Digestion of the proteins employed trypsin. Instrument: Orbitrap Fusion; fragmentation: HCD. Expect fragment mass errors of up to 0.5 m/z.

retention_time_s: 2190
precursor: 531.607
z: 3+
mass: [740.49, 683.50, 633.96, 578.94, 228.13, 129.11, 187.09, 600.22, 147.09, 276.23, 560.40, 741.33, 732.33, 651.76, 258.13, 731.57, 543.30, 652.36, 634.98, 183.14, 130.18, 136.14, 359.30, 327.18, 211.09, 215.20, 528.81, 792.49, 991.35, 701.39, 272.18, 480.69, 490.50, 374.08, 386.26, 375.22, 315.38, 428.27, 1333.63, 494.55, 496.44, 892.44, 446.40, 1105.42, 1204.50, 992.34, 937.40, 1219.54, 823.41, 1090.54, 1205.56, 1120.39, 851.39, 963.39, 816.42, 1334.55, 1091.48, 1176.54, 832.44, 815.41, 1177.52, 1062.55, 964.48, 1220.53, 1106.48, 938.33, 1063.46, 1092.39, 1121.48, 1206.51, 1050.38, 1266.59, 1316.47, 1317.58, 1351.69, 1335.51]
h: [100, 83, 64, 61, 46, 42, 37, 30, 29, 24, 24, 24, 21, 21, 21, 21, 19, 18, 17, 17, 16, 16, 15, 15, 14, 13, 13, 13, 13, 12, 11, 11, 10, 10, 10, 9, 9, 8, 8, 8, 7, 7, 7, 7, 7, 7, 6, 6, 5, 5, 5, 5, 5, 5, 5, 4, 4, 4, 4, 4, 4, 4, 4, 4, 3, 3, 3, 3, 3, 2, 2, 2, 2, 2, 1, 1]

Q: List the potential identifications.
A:
  INVFDRSMSPAVEK (99%)

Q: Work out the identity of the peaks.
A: [(147.09, "y1+"), (276.23, "y2+"), (375.22, "y3+"), (543.30, "y5+"), (272.18, "y5++"), (560.40, "y10++"), (374.08, "y10+++"), (1266.59, "y11+"), (633.96, "y11++"), (683.50, "y12++"), (740.49, "y13++"), (228.13, "b2+"), (327.18, "b3+"), (832.44, "b7+"), (963.39, "b8+"), (1050.38, "b9+"), (129.11, "y1-H2O+"), (258.13, "y2-H2O+"), (428.27, "y4-H2O+"), (731.57, "y13-H2O++"), (211.09, "b2-NH3+"), (815.41, "b7-NH3+"), (964.48, "b8+ isotope")]

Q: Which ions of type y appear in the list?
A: y1, y2, y3, y5, y10, y11, y12 and y13.

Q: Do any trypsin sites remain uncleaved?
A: 1 (after R6).

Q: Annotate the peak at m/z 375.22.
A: Ion: y3+. m/z: 375.22. Corresponds to the last 3 residues (VEK), charge 1+.

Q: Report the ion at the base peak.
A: The annotation at m/z 740.49 is y13++, which stands for the last 13 residues (NVFDRSMSPAVEK), charge 2+.